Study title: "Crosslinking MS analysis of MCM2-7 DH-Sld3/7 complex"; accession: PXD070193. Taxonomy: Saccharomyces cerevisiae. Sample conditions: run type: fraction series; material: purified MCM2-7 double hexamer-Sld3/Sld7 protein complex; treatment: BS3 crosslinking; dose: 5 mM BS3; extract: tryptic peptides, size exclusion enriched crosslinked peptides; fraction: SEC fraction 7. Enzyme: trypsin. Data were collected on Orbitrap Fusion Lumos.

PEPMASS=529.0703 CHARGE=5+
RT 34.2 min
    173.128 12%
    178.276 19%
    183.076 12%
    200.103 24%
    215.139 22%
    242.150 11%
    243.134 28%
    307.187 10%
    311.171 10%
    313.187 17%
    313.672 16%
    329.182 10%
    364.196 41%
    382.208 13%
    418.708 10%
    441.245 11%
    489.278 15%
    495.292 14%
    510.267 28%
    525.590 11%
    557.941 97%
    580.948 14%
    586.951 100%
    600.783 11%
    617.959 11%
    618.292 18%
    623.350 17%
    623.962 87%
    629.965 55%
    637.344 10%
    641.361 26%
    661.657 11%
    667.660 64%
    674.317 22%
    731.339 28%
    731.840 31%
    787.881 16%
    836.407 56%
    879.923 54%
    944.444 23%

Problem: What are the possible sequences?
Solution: AQLQSIIESPLNFKDDDTHEGRK
Posterior probability: 99%

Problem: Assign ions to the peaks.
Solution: {"183.076": "b2-NH3", "200.103": "b2", "242.150": "internal-QL", "243.134": "y6+++", "311.171": "internal-LQS-H2O", "313.187": "b3", "313.672": "y5++", "329.182": "internal-LQS", "364.196": "y6++", "441.245": "b4", "489.278": "y4", "510.267": "b5-H2O", "525.590": "y13+++", "557.941": "y14+++", "586.951": "y15+++", "600.783": "y10++", "623.350": "b6-H2O", "629.965": "y16+++", "641.361": "b6", "667.660": "y17+++", "674.317": "y11++", "731.339": "y12++", "731.840": "y12++ isotope", "787.881": "y13++", "836.407": "y14++", "879.923": "y15++", "944.444": "y16++"}

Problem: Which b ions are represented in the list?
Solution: b2, b3, b4 and b6.

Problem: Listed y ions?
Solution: y4, y5, y6, y10, y11, y12, y13, y14, y15, y16 and y17.

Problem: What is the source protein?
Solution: DNA replication regulator SLD3 (SLD3, P53135), residues 614 to 636.